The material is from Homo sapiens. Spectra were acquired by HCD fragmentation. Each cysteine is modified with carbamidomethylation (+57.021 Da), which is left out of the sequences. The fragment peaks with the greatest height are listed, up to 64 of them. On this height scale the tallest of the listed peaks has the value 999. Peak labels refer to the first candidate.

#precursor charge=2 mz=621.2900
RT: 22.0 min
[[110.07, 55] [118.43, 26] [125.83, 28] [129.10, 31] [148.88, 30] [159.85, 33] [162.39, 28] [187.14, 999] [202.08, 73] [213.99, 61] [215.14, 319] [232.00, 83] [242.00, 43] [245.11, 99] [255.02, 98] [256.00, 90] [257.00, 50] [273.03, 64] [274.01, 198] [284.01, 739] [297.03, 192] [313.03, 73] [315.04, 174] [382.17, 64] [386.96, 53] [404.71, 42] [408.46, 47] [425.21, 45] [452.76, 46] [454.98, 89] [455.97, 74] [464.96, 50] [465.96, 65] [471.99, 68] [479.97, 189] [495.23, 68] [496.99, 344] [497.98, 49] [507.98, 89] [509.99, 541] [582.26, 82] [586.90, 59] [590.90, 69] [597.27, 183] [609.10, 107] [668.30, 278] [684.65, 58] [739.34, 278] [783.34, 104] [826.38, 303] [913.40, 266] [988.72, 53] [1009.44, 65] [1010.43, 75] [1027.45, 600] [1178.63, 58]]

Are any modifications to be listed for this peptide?
Nope.

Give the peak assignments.
* 245.11 = y2
* 382.17 = y3
* 597.27 = y5
* 668.30 = y6
* 739.34 = y7
* 826.38 = y8
* 913.40 = y9
* 1027.45 = y10
* 215.14 = b2
* 1009.44 = y10-H2O
* 1010.43 = y10-NH3
* 187.14 = a2
* 202.08 = int NS
* 110.07 = imm. H

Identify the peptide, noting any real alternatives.
TLNSSAASQHPE
Match confidence: very likely